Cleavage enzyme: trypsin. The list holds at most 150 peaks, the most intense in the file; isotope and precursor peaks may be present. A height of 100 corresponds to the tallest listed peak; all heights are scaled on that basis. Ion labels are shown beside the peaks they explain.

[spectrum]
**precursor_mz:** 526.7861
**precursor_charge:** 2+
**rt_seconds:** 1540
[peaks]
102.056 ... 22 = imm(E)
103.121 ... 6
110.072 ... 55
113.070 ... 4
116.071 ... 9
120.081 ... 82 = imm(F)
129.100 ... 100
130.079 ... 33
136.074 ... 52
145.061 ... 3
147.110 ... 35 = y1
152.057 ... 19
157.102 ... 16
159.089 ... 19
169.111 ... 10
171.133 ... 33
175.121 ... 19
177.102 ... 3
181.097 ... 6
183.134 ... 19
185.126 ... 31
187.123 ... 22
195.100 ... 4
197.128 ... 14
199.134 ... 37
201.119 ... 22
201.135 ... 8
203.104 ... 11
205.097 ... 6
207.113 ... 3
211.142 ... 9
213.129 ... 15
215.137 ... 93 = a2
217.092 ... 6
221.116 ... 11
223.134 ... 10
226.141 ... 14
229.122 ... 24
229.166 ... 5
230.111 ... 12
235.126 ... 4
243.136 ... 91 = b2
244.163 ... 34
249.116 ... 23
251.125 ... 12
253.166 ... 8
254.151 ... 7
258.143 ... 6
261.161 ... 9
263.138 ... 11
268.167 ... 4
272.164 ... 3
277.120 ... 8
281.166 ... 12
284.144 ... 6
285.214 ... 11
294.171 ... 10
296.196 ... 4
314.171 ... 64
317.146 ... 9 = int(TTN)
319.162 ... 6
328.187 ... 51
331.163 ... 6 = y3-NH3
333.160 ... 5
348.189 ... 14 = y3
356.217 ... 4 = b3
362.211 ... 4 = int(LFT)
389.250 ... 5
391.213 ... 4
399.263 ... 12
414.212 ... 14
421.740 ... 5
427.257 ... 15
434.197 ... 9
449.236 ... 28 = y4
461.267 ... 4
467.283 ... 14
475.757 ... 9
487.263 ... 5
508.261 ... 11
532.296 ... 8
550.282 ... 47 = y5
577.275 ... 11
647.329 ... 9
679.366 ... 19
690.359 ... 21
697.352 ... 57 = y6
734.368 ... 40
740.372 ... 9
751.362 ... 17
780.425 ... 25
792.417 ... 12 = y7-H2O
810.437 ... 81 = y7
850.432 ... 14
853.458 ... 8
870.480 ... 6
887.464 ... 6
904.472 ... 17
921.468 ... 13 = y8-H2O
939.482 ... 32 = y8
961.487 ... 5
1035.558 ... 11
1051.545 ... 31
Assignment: IELFTTNSK
Estimated probability: 0.90
Also possible: LELFTTNSK (0.10)
I/L variants: identical fragment masses.
Theoretical neutral mass: 1051.5550 Da
Error: +2.5 ppm
Share of listed intensity explained: 32%
Bonds covered: 7 of 8
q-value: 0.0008
Neutral mass: 1051.558 Da